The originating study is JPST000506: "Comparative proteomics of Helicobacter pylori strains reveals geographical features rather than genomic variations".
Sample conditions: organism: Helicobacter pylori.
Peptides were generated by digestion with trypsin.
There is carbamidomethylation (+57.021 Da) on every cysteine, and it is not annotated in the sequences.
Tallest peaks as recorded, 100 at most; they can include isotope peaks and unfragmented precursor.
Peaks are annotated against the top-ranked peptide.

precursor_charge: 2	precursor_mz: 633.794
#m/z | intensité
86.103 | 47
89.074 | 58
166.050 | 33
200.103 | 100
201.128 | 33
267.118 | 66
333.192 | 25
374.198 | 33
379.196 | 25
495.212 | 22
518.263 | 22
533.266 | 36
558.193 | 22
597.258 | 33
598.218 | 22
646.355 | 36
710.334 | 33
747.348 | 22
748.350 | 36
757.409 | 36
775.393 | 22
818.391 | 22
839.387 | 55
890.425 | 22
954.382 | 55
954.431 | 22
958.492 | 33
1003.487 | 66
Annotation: 597.26 = y(5), 710.33 = y(6) +L, 839.39 = y(7) +E, 200.10 = b(2) +AQ
Top candidate: AQLDELSM[Oxidation]SEK
Est. probability: 90%
Alternative assignments: none found
Modified residues: oxidation on M8
Formula: C51H87N13O22S
Monoisotopic mass: 1265.5809 Da
Backbone bonds with an ion: 4 of 10
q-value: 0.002
Source protein: Flagellar motor switch protein FliG (fliG, O25119)
Neutral mass: 1265.573 Da